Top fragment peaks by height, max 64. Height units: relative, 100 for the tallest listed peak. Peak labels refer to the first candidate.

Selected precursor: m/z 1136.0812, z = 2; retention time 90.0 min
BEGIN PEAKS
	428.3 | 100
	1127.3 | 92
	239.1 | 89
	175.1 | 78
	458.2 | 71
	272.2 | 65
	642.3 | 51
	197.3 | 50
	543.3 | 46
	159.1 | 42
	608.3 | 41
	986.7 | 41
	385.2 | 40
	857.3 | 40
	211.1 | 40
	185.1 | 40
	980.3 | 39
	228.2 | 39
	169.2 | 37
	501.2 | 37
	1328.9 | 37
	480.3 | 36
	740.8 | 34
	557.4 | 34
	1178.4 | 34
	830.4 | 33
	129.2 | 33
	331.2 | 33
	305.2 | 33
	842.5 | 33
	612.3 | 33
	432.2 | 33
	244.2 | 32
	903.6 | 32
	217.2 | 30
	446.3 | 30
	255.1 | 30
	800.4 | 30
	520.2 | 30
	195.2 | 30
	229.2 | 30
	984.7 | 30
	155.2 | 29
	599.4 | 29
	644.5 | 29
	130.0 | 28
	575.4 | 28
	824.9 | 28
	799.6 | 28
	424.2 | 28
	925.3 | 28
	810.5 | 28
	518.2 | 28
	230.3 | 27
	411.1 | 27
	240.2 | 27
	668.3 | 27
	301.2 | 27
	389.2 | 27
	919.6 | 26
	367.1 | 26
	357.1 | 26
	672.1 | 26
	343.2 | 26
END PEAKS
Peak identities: 428.3 = y4, 1127.3 = precursor-H2O 2+, 239.1 = b2, 175.1 = y1, 272.2 = y2, 642.3 = y6, 543.3 = y5, 608.3 = b5, 211.1 = a2, 1328.9 = y13, 480.3 = b4, 842.5 = y8, 255.1 = y2-NH3, 367.1 = b3
Proposed sequence: HTQLQTSFGANMLSIVDGVPR - 99%
Molecular formula: C98H159N29O31S | Backbone bonds with an ion: 11 of 20 | From protein: DNA gyrase subunit A (gyrA, P48354) | Protein's organism: Mycolicibacterium smegmatis | Residues whose order the peaks leave open: H1-T2, T6-F8, G9-L13, S14-I15, G18-V19

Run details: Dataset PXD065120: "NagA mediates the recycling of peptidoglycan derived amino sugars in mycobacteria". The sample originates from Mycolicibacterium smegmatis. Sample details: material: whole cells; medium: Middlebrook 7H9; time: mid-exponential phase (OD600 0.8); genotype: wild type. Protease: trypsin. Measured on Orbitrap Fusion. The fragment scans are low resolution (about ±0.5 m/z).